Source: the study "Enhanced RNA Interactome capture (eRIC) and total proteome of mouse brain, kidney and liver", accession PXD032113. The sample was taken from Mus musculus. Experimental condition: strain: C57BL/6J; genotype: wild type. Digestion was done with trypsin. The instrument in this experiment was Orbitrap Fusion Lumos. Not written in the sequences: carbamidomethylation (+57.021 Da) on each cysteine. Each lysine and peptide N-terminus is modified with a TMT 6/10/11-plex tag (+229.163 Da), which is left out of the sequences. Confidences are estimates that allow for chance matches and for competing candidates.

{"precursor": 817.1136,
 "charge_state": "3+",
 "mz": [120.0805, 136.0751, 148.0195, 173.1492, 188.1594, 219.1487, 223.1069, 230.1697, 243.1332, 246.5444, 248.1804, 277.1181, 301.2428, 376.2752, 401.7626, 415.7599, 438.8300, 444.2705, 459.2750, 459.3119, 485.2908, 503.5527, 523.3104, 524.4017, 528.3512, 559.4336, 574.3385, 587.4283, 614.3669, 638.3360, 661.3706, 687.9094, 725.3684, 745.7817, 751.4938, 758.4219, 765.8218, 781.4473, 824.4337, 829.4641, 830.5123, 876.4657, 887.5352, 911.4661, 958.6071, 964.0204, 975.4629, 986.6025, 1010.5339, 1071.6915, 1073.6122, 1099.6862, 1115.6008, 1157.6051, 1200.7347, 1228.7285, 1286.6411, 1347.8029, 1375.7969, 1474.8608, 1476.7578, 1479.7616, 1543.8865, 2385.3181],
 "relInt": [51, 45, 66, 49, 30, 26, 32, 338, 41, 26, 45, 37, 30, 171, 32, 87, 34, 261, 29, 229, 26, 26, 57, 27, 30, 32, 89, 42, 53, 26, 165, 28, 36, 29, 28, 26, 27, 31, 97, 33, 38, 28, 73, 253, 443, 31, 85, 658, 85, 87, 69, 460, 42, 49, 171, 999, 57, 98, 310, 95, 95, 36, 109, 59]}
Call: KNEGVIEFVSYSDM(+15.99)K
Confidence: 99%
Alternative assignments: none close
Modified residues: oxidation on M14; Chemical formula: C101[13C]12H180N21[15N]3O33S; Monoisotopic mass: 2448.3179 Da; Mass error: +0.4 ppm; Share of listed intensity explained: 85%; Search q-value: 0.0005; Protein: Serine/arginine-rich splicing factor 4 (Srsf4, Q8VE97); Position in protein: 140-154; Species: Mus musculus; Precursor neutral mass: 2448.319 Da
Fragment ions:
y1	376.2752
y2	523.3104
y3	638.3360
y4	725.3684
y6	975.4629
b1	587.4283
b3	830.5123
b3^2	415.7599
b4	887.5352
b4^2	444.2705
b5	986.6025
b6	1099.6862
b7	1228.7285
b8	1375.7969
b9	1474.8608
b10^2	781.4473
b13^2	964.0204
y2-64	459.3119
y3-64	574.3385
y4-64	661.3706
y5-64	824.4337
y6-64	911.4661
y7-64	1010.5339
y8-64	1157.6051
y9-64	1286.6411
b5-17^2	485.2908
b10-18	1543.8865
a1	559.4336
a5	958.6071
a6	1071.6915
a7	1200.7347
a8	1347.8029
internal IE	243.1332
internal EF	277.1181
immonium F	120.0805
immonium Y	136.0751
intact tag	230.1697